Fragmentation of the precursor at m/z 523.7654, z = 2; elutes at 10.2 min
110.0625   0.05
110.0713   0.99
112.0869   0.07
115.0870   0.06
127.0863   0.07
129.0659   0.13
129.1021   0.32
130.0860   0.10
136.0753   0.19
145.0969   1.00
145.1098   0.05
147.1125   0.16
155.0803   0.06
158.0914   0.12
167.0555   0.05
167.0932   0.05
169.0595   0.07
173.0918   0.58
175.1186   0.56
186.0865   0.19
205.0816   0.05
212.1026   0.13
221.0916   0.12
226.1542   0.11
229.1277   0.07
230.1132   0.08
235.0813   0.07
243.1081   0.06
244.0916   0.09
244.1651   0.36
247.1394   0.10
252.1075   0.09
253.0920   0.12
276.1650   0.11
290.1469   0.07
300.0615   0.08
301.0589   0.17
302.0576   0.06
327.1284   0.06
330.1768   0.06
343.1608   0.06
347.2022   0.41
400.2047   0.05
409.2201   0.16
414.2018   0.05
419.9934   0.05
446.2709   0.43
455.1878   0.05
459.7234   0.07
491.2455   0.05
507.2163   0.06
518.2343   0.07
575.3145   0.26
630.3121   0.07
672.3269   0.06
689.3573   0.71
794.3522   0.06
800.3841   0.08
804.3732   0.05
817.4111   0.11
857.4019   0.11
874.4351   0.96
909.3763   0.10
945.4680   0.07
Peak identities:
y1 +R 175.1186
y2 +T 276.1650
y3 +A 347.2022
y4 +V 446.2709
y5 +E 575.3145
y6 +N 689.3573
y7 +Q 817.4111
y8 +G 874.4351
y9 +A 945.4680
b2 +TA 173.0918
b3 +G 230.1132
y1-NH3 158.0914
y3-NH3 330.1768
y6-NH3 672.3269
y7-NH3 800.3841
y7-H2O^2 400.2047
y8-NH3 857.4019
b2-H2O 155.0803
b3-H2O 212.1026
b5-NH3 455.1878
a2 145.0969
AG internal 129.0659
GQ internal 186.0865
QN internal 243.1081
NE internal 244.0916
NEV internal 343.1608
immonium R-NH3 112.0869
Ranked matches:
#1 TAGQNEVATR: 0.99
Modified residues: none | Chemical formula: C41H71N15O17 | Error: +1.0 ppm | Intensity explained: 59% | Cleavages seen: 9 of 9 | Specificity: one end was not made by the enzyme | Order taken from the database: none

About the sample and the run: Protein digestion was performed with trypsin. MS/MS on Q Exactive, fragmentation by HCD.